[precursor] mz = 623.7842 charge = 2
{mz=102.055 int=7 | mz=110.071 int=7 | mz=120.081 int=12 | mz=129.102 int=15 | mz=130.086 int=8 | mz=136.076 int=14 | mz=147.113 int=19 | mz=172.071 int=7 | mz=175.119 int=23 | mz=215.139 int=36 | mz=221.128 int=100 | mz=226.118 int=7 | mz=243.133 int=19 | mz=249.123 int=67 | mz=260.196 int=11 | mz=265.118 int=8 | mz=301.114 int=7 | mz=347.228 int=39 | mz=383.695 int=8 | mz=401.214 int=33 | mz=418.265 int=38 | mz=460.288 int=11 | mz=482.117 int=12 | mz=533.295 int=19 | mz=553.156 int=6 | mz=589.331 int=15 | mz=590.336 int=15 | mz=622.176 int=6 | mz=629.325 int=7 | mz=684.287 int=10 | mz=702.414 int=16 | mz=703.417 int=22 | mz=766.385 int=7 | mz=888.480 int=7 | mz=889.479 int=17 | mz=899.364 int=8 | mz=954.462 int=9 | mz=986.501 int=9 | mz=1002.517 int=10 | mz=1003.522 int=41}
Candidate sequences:
  TFVSGAC(triox)DASIK	0.90
Mods: trioxidation on C7
Molecular formula: C51H83N13O21S
Calculated mass: 1245.5547 Da
Precursor mass error: -0.7 ppm
Share of listed intensity explained: 46%
Bond coverage: 7 of 11
From protein: Guanine nucleotide-binding protein G(I)/G(S)/G(T) subunit beta-2 (Gnb2, P62880)
Location: 198-209
Species: Mus musculus
Precursor neutral mass: 1245.554 Da
Residues the ladder does not order: T1-F2, V3-A6
Marked peaks:
- F immonium, 120.081
- y1-H2O, 129.102
- y1-NH3, 130.086
- y1, 147.113
- a2, 221.128
- b2, 249.123
- y2, 260.196
- y3, 347.228
- y4, 418.265
- y5, 533.295
- y6, 684.287

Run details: This sample is of Mus musculus origin. The sample: genotype: wild type; material: kidney; extract: integral membrane fraction (carbonate-extracted); time: adult. The protease here was trypsin.